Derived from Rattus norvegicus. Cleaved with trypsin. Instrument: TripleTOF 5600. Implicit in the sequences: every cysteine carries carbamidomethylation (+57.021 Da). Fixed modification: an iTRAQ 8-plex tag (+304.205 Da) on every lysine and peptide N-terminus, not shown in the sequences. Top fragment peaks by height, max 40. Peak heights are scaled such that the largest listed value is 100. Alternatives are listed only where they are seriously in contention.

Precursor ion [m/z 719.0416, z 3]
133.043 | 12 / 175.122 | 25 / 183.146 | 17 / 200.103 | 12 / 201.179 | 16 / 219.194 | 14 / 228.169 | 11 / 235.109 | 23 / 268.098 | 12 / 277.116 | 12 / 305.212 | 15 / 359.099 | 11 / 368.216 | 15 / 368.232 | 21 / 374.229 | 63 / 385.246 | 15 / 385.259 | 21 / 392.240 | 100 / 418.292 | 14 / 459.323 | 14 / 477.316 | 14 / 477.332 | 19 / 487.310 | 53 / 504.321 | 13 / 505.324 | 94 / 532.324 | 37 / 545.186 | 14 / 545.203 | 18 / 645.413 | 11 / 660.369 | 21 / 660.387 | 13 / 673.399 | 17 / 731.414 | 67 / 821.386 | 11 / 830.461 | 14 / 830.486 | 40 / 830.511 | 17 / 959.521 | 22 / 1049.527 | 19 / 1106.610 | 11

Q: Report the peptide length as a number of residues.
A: 16 amino acid residues.

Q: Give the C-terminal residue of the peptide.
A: Arginine (R).

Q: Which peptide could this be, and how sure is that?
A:
- SIPACTDFEVAQFPLR (prob. 0.99)

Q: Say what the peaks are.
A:
| m/z | ion |
|---|---|
| 175.122 | y1 +R |
| 385.259 | y3 +PL |
| 532.324 | y4 +F |
| 660.387 | y5 +Q |
| 731.414 | y6 +A |
| 830.486 | y7 +V |
| 959.521 | y8 +E |
| 1106.610 | y9 +F |
| 392.240 | b1 +S |
| 505.324 | b2 +I |
| 1049.527 | b7 |
| 368.232 | y3-NH3 |
| 487.310 | b2-H2O |
| 477.332 | a2 |
| 200.103 | internal AQ |
| 277.116 | internal FE |
| 545.203 | internal PACTD |
| 133.043 | immonium C(cam) |
| 305.212 | cleaved tag |

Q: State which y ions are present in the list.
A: y1, y3, y4, y5, y6, y7, y8 and y9.

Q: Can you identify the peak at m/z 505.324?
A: The ion b2 accounts for m/z 505.324: the first 2 residues (SI), charge 1+.